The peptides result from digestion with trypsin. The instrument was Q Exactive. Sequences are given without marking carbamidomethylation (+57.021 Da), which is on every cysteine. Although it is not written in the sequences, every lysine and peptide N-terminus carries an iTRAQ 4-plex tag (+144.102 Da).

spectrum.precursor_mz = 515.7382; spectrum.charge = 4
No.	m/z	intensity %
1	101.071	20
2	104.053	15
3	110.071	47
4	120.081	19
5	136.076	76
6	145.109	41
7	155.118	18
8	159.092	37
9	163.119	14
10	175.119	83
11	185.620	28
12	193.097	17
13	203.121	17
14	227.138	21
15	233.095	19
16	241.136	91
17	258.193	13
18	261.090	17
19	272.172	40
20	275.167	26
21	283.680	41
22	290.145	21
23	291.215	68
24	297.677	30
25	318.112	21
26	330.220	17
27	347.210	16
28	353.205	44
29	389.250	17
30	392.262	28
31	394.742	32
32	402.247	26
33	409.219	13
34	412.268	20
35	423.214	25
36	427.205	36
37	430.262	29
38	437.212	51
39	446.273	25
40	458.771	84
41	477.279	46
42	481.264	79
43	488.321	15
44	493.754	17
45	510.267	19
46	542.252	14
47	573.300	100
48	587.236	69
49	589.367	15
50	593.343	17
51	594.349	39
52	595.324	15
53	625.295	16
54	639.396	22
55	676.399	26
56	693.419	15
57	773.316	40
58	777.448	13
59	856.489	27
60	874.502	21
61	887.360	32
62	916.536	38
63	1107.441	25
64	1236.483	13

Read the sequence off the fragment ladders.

The 4+ precursor ion, m/z 515.7382, has neutral mass 2058.924 Da.

For the y series, read from the C-terminus and start from water plus a proton (19.018):
y1 175.119: +156.101 = R
y2 290.145: +115.026 = D
y3 427.205: +137.060 = H
y4 587.236: +160.031 = C(+57.02)
y5 773.316: +186.080 = W
y6 887.360: +114.044 = N
y8 1107.441: +220.081 = a gap (could be G + Y, in either order)
y9 1236.483: +129.042 = E
Intact peptide (MH+) less the final y ion: 823.45 = a stretch of undetermined residues

b ladder, read from the N-terminal end, beginning with a proton (1.007):
b2 353.205: +352.198 = a gap (could be A + H, after taking off the terminal +144.10, in either order)
b3 481.264: +128.059 = Q
b4 594.349: +113.085 = L/I
b5 693.419: +99.070 = V

b 693.419 plus y 1236.483 differs from the neutral mass plus two protons by 131.04 = M

The steps fix (352.198 Da)QLVME(220.081 Da)NWCHDR, where a mass stands for residues that they leave open. Mass does not tell L from I, so L stands for either.

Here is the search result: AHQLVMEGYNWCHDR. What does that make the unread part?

[+144.1021]-AH weighs 352.198, for the gap of 352.198.
GY weighs 220.085, for the gap of 220.081.
Calculated mass 2058.927 Da; observed 2058.924 Da.

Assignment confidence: very high
Identified fragments: imm Q (101.07); imm M (104.05); imm H (110.07); imm Y (136.08); whole tag (145.11); imm W (159.09); y1 (175.12); internal ME-CO (233.10); b3 2+ (241.14); internal ME (261.09); y2 (290.15); b4 2+ (297.68); internal MEG (318.11); b5 2+ (347.21); b2 (353.21); y3 (427.21); b3 (481.26); y4 (587.24); b4 (594.35); b5 (693.42); y5 (773.32); y6 (887.36); y8 (1107.44); y9 (1236.48)